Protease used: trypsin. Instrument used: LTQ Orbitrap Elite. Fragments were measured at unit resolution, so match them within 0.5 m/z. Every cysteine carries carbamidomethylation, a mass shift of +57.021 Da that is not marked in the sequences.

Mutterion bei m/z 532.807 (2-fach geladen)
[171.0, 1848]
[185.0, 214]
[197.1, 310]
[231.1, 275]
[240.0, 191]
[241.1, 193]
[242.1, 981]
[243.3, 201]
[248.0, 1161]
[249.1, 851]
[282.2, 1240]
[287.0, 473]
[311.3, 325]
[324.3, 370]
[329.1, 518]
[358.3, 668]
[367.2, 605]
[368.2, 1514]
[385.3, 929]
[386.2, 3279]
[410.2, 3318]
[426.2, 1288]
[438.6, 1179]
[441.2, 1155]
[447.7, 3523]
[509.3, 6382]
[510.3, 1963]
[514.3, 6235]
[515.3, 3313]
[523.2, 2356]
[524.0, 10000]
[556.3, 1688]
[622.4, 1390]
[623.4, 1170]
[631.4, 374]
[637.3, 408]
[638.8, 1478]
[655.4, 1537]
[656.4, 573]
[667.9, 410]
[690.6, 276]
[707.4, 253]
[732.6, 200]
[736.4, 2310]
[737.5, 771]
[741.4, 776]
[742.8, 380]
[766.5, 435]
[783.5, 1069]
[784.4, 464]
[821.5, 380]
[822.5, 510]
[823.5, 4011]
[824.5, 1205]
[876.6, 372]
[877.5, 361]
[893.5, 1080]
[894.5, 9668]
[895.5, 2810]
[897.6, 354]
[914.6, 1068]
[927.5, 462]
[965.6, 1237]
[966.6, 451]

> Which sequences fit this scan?
VAASNIVQMK[Label:2H(4)] [confident]

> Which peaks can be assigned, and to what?
242.1: b3; 282.2: y2; 311.3: b4-H2O; 329.1: b4; 410.2: y3; 426.2: b5-NH3; 447.7: y8(2+); 509.3: y4; 510.3: y4 13C; 524.0: prec-H2O(2+); 556.3: b6; 622.4: y5; 637.3: b7-H2O; 655.4: b7; 656.4: b7 13C; 736.4: y6; 737.5: y6 13C; 766.5: b8-NH3; 783.5: b8; 784.4: b8 13C; 823.5: y7; 824.5: y7 13C; 876.6: y8-H2O; 894.5: y8; 895.5: y8 13C; 897.6: b9-NH3; 914.6: b9; 965.6: y9; 966.6: y9 13C

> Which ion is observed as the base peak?
Peak at m/z 524.0, assigned prec-H2O(2+): the whole peptide after loss of water.